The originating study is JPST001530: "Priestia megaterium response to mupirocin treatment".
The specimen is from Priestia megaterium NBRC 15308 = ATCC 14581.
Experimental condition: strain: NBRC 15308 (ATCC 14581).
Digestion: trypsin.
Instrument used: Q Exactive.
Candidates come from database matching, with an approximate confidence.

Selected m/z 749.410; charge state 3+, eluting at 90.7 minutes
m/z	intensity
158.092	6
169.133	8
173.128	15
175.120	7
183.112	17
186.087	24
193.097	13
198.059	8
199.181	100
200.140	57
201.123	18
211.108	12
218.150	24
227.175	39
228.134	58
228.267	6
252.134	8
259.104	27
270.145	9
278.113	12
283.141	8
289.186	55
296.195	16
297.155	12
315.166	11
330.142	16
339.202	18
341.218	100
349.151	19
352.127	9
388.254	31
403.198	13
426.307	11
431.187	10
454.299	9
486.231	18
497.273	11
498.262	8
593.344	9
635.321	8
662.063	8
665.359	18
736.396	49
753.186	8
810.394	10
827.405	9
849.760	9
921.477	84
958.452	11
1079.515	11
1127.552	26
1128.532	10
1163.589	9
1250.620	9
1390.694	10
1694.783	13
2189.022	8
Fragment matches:
  158.092 int(NA-CO)
  186.087 int(NA)
  199.181 a2
  200.140 y2-H2O
  201.123 y2-NH3
  218.150 y2
  227.175 b2
  228.134 int(IN)
  259.104 int(SGN)
  278.113 int(NY)
  289.186 y3
  297.155 int(NIS-H2O)
  315.166 int(NIS)
  330.142 int(SGNA)
  341.218 b3
  349.151 int(ANY)
  388.254 y4
  426.307 a4
  454.299 b4
  665.359 y6
  736.396 y7
  921.477 y9
  1163.589 y12
  1250.620 y13
Sequence: IINISSIVGVSGNAGQANYVAAK, firm, 99%
PTMs: none
Formula: C98H164N28O32
Calculated monoisotopic mass: 2245.2066 Da
Explained intensity: 69%
Neutral mass: 2245.208 Da
Order not shown by the fragments: S5-V10, G12-A14, G15-Q16, N18-Y19, A22-K23